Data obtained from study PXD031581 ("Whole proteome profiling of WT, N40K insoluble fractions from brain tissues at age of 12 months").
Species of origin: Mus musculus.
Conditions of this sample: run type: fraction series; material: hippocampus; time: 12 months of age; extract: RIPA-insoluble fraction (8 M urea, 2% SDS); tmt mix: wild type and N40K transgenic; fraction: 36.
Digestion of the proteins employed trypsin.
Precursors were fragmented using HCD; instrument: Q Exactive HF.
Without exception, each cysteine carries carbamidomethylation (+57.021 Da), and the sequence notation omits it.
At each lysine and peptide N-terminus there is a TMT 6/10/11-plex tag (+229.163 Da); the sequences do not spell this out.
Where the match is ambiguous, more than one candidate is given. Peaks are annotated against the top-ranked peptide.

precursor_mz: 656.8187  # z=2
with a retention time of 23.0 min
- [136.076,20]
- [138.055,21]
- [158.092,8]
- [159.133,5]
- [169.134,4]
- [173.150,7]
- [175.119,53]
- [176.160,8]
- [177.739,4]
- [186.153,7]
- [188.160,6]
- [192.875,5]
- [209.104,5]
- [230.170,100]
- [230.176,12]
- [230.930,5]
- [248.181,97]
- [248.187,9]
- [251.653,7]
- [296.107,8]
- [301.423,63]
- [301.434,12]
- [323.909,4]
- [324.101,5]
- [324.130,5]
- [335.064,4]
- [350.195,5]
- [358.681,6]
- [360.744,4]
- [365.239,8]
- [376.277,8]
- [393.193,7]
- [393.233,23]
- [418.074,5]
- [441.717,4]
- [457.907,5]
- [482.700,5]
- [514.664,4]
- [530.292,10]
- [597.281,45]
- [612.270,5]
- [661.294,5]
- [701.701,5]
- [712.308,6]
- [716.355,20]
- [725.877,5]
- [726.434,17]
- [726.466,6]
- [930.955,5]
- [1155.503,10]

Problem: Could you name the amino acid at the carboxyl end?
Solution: Arginine (R)

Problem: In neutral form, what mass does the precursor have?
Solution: The value is 1311.623 Da, the product of (m/z − 1.00728) and 2.

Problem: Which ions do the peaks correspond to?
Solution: 175.119 -> y1; 597.281 -> y4; 712.308 -> y5; 393.233 -> b1; 530.292 -> b2; 716.355 -> b4; 358.681 -> b4^2+; 158.092 -> y1-NH3; 365.239 -> a1; 324.130 -> HAD internal; 136.076 -> imm Y; 230.170 -> intact tag

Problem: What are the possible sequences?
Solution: YHADCYVR (confident)

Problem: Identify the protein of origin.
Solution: 1-acyl-sn-glycerol-3-phosphate acyltransferase delta (Agpat4, Q8K4X7), residues 249 to 256.

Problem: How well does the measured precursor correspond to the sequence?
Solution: theoretical_mz=656.8189; error=-0.3 ppm.